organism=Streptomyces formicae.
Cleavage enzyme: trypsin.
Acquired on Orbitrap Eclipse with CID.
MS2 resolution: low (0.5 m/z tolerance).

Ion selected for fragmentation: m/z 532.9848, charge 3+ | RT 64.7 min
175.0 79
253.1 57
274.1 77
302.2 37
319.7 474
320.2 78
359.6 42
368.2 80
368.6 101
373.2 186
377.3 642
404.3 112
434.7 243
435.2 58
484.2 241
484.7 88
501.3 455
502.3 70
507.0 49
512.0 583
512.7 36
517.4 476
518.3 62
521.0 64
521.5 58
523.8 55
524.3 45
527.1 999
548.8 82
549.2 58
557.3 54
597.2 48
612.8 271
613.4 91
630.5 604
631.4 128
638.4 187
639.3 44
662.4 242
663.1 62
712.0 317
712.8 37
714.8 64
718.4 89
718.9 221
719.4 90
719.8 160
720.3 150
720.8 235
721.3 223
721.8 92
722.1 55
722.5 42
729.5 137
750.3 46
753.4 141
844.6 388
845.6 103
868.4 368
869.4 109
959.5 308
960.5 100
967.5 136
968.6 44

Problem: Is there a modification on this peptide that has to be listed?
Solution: Yes. Modification entry: a TMTpro tag on the N-terminus.

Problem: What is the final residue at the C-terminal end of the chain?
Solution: Arginine, written R.

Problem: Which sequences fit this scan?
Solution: [+304.2071]-VLLVDDHQVVR (0.99)

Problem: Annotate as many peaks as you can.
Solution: 527.1 (precursor-H2O 3+); 377.3 (y6 2+); 630.5 (b3); 517.4 (b2); 319.7 (y5 2+); 501.3 (y4); 844.6 (b5); 868.4 (y7); 712.0 (b10 2+); 959.5 (b6); 612.8 (b8 2+); 434.7 (y7 2+); 662.4 (b9 2+); 484.2 (y8 2+); 638.4 (y5); 373.2 (y3); 753.4 (y6); 729.5 (b4); 967.5 (y8); 631.4 (b3 13C); 404.3 (b1); 869.4 (y7 13C); 845.6 (b5 13C); 960.5 (b6 13C); 548.8 (b7 2+); 368.2 (y6-H2O 2+); 175.0 (y1); 274.1 (y2); 502.3 (y4 13C); 518.3 (b2 13C); 597.2 (y10 2+); 639.3 (y5 13C); 968.6 (y8 13C)

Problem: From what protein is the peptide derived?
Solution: Putative two-component system response regulator (KY5_1705c, A0A291Q5G2), residues 14 to 24; the same sequence is also encoded elsewhere (other genes: 1).